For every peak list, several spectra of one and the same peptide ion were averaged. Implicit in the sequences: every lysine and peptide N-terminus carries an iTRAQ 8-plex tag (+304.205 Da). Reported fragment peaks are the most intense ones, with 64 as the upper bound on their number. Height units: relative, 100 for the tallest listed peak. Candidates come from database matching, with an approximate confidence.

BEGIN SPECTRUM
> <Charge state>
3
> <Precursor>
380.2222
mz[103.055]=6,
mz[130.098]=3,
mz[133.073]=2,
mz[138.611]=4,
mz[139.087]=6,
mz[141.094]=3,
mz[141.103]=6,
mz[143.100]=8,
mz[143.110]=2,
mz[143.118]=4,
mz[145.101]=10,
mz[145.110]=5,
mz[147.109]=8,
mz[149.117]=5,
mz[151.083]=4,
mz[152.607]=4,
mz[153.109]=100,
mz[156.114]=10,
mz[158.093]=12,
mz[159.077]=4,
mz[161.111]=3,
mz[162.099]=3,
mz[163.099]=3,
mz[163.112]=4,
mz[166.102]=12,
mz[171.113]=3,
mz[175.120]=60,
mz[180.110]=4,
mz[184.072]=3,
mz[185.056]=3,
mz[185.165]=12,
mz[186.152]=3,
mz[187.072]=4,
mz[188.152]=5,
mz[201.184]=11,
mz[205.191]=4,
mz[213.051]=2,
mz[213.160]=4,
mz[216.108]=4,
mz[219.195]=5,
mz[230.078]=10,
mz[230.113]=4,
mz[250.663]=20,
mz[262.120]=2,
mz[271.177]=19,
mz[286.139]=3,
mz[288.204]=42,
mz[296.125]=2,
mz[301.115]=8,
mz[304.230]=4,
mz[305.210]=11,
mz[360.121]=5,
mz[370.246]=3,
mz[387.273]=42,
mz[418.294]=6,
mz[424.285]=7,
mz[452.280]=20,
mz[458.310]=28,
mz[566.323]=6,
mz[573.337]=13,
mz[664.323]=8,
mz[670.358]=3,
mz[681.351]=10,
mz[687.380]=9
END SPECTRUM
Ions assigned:
y1 +R 175.120
y2 +I 288.204
y3 +V 387.273
y4 +A 458.310
y5 +D 573.337
y6 +N 687.380
b1 +F 452.280
b2 +N 566.323
b3 +D 681.351
y1-NH3 158.093
y2-NH3 271.177
y3-NH3 370.246
y6-NH3 670.358
b3-NH3 664.323
a1 424.285
internal-AV-CO 143.118
internal-DA-CO 159.077
internal-AV 171.113
internal-VI-CO 185.165
internal-DA 187.072
internal-VI 213.160
internal-ND 230.078
internal-DAV 286.139
internal-NDA 301.115
whole tag 305.210
Possible sequences: {"FNDAVIR": 0.99}
Mods: only the fixed ones
Matched intensity: 54%
Bond coverage: 6 of 6
Protein: Small ribosomal subunit protein bS6 (rpsF, P02358)
Residues the ladder does not order: none

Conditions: Biological source: Escherichia coli. Fragmentation: HCD.